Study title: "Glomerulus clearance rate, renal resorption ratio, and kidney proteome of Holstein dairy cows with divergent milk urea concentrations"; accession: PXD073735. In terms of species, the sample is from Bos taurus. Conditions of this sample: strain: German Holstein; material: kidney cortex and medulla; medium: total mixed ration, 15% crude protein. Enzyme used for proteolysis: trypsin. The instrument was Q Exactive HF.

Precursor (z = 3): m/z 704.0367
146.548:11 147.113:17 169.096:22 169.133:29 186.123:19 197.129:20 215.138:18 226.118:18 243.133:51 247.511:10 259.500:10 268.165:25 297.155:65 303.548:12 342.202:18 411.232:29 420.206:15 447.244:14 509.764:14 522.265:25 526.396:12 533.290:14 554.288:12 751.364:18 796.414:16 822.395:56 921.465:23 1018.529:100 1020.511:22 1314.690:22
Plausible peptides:
* LEVAASPGAPAQPVAMSLSADK - 90%
Chemical formula: C91H152N24O31S | Monoisotopic mass: 2109.0776 Da | Error: +5.0 ppm | Explained intensity: 77% | Bond coverage: 10 of 21 | Taxon: Bos taurus
Assigned peaks: y(1) = 147.113, int(AP) = 169.096, int(PV-CO) = 169.133, int(PV) = 197.129, a(2) = 215.138, int(QP) = 226.118, b(2) = 243.133, int(PVA) = 268.165, int(PAQ) = 297.155, b(3) = 342.202, y(4) = 420.206, y(10) 2+ = 509.764, int(PGAPAQ) = 522.265, y(5) = 533.290, y(7) = 751.364, b(9) = 796.414, y(8) = 822.395, y(9) = 921.465, y(10) = 1018.529